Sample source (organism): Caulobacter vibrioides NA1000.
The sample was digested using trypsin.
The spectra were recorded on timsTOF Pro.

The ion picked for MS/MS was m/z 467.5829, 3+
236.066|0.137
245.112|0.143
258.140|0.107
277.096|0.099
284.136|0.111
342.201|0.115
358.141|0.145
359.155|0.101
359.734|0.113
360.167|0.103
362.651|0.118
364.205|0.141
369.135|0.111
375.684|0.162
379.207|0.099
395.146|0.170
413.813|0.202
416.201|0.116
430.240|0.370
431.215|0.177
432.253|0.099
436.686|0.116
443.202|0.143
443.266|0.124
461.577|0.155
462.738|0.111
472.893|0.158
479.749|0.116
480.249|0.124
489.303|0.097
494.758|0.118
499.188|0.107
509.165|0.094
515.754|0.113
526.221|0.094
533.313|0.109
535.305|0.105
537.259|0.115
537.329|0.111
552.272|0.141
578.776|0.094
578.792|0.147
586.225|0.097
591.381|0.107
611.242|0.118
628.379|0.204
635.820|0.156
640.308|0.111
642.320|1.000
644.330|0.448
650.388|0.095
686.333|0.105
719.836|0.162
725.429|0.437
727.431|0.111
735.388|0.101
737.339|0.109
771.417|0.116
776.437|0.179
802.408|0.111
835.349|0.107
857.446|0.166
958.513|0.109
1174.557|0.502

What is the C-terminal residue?
Arginine (R).

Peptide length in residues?
13 residues in total.

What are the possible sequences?
IITDTSKPDGTPR
Conf.: 99%

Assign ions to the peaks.
430.240 (y4), 642.320 (y6), 857.446 (y8), 479.749 (y9++), 537.259 (y10++), 1174.557 (y11), 644.330 (y12++), 578.776 (y11-H2O++), 635.820 (y12-NH3++), 461.577 (parent-H2O+++), 431.215 (int ITDT), 480.249 (y9++ isotope)

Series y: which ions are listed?
y4, y6, y8, y9, y10, y11 and y12.

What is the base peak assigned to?
The ion y6 accounts for m/z 642.320: the last 6 residues (PDGTPR), charge 1+.

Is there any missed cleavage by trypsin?
The peptide contains none.

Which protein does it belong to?
GDP-L-fucose synthase (fcl, A0A0H3C5H3), residues 276 to 288.